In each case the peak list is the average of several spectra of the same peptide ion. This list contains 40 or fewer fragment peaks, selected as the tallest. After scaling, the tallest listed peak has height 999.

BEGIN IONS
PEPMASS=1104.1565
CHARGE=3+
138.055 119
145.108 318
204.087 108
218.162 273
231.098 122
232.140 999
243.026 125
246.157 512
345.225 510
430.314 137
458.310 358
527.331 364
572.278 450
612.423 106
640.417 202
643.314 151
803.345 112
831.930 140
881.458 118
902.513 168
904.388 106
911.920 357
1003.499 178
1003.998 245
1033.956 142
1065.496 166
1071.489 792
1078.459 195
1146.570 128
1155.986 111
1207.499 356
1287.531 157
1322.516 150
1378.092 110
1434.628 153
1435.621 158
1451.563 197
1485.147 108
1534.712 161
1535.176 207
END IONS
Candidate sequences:
1) [iTRAQ4plex]-TVLS[Phospho]LFDEDEDK[iTRAQ4plex]VEDESSTC[Carbamidomethyl]APQDGR (prob. 99%)
Mods: an iTRAQ 4-plex tag on the N-terminus, phosphorylation on S4, an iTRAQ 4-plex tag on K12 and carbamidomethylation on C20
Molecular formula: C128[13C]6H213N34[15N]2O57PS
Theoretical neutral mass: 3309.4476 Da
Matched intensity: 84%
Cleavages seen: 15 of 25
Protein: WASH complex subunit 2 (Washc2, Q6PGL7)
What each peak is: 145.11 = tag ion, 218.16 = a1, 232.14 = y2, 246.16 = b1, 345.23 = b2, 430.31 = a3, 458.31 = b3, 527.33 = b4-98, 572.28 = y5, 640.42 = b5-98, 643.31 = y6, 803.35 = y7, 831.93 = b12-98^2, 881.46 = b13-98^2, 902.51 = b7-98, 904.39 = y8, 911.92 = y15^2, 1003.50 = b15-98^2, 1004.00 = b15-98^2+i, 1033.96 = y17^2, 1071.49 = parent-98^3, 1078.46 = y10, 1146.57 = b9-98, 1155.99 = y19^2, 1207.50 = y11, 1322.52 = y12, 1378.09 = y23-98^2, 1434.63 = y24-98^2, 1451.56 = y13

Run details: The sample originates from Mus musculus. Fragment ions were generated by HCD.